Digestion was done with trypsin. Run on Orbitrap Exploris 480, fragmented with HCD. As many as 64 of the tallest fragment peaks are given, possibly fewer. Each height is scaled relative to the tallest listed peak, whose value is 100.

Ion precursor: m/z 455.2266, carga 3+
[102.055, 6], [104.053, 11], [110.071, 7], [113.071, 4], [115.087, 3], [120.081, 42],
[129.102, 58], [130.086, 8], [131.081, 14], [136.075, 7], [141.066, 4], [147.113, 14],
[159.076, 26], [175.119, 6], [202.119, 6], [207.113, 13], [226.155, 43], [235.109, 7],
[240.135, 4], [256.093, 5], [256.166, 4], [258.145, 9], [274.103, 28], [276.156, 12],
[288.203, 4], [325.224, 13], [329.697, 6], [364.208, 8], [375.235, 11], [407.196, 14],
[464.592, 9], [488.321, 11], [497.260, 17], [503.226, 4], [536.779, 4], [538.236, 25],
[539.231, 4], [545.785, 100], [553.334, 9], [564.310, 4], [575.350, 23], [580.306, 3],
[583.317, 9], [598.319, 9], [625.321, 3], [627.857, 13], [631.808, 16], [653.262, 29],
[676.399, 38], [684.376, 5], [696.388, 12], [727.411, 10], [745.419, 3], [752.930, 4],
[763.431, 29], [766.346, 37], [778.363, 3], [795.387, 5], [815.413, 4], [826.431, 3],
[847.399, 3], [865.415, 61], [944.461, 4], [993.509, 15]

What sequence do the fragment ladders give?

Precursor m/z 455.2266 at 3+ works out to 1362.658 Da neutral mass.

From the C-terminus, the y series, with water plus one proton (19.018) as its origin:
y1 147.113: +128.095 = K
y2 276.156: +129.043 = E
y3 407.196: +131.040 = M
y4 538.236: +131.040 = M
y5 653.262: +115.026 = D
y6 766.346: +113.084 = L/I
y7 865.415: +99.069 = V
y8 993.509: +128.094 = K
Final y -> MH+: 370.16 = residues left unassigned

b ions: N-terminus first, starting mass one proton (1.007):
b2 159.076: +158.069 = a gap that may be A + S, or G + T (this step gives no order)
b3 274.103: +115.027 = D
b? 598.319: +324.216 = residues left unassigned
b? 826.431: +228.112 = a gap that may be D + L/I, or E + V, or M + P (this step gives no order)

The complement of y 993.509 lies 97.06 from b 274.103: P

Sequence with mass gaps: <gap 158.069>DPKVLDMMEK. L stands for leucine or isoleucine, which have the same mass.

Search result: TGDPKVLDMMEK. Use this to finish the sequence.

TG weighs 158.069, for the gap of 158.069.
The peptide's calculated mass is 1362.652 Da.

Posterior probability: 0.99
Peak assignments: y1 at 147.113, y2 at 276.156, y3 at 407.196, y4 at 538.236, y5 at 653.262, y6 at 766.346, y7 at 865.415, y8 at 993.509, y8++ at 497.260, y9++ at 545.785, y11++ at 631.808, b2 at 159.076, b3 at 274.103, b6 at 598.319, b8 at 826.431, y1-H2O at 129.102, y1-NH3 at 130.086, y2-H2O at 258.145, y7-H2O at 847.399, y9-H2O++ at 536.779, b2-H2O at 141.066, b3-H2O at 256.093, b6-H2O at 580.306, a2 at 131.081, internal PK at 226.155, internal PKV at 325.224, internal PKVLD at 553.334, internal PKVLDM at 684.376, imm E at 102.055, imm M at 104.053